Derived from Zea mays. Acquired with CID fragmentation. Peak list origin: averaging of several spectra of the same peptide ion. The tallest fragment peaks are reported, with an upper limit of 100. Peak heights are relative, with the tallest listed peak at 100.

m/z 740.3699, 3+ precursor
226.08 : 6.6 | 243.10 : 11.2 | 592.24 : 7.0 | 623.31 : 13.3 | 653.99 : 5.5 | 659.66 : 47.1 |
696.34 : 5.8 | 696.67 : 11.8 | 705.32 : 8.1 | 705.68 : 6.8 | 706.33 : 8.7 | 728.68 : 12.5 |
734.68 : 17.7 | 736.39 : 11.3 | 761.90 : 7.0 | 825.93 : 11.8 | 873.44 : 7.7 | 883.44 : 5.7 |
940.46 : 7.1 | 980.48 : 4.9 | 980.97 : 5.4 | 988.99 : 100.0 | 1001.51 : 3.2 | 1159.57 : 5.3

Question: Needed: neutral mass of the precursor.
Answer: (m/z − 1.00728) × 3 = 2218.088 Da.

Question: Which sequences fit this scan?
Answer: NQPNDGAHILSAQHLGDLYR
Certainty: 0.99

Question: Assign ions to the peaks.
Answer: y(5) = 623.31; y(6) = 736.39; y(7) = 873.44; y(8) = 1001.51; y(10) = 1159.57; y(13)++ = 761.90; y(15)++ = 825.93; y(16)++ = 883.44; y(17)++ = 940.46; y(18)++ = 988.99; y(18)+++ = 659.66; b(2) = 243.10; b(2)-NH3 = 226.08; prec-NH3+++ = 734.68; int PNDGAH = 592.24